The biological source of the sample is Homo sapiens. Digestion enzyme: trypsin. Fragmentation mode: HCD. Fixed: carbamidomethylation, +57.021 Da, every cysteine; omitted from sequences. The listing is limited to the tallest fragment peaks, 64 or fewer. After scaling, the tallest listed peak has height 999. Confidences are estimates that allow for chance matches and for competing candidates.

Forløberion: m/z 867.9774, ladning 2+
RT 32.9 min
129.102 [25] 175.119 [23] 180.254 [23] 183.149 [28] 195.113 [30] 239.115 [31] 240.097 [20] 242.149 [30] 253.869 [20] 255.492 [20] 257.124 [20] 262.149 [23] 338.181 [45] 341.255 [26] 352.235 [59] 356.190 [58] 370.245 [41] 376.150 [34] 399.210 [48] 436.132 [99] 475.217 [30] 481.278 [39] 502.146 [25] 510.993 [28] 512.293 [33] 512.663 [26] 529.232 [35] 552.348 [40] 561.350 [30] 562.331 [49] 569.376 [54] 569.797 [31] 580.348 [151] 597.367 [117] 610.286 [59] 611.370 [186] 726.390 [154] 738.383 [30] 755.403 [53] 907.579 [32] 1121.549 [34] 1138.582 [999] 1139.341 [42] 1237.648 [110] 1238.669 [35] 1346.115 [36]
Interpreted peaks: 175.119 y1 +R; 262.149 y2 +S; 399.210 y3 +H; 512.293 y4 +I; 611.370 y5 +V; 726.390 y6 +D; 1138.582 y10; 569.797 y10++; 1237.648 y11 +V; 370.245 b3 +KLQ; 597.367 b5 +QV; 1121.549 y10-NH3; 738.383 y13-H2O++; 352.235 b3-H2O; 481.278 b4-NH3; 580.348 b5-NH3; 569.376 a5; 242.149 int(LQ); 257.124 int(QQ); 338.181 int(IHS); 356.190 int(QQV)
Putative peptide: KLQQVPLSDDVIHSR (confident, 99%)
PTMs: none
Formula: C75H127N23O24
Matched intensity: 72%
Organism: Homo sapiens
Precursor neutral mass: 1733.940 Da
Order not fixed by the main ion series: K1-Q3, P6-D9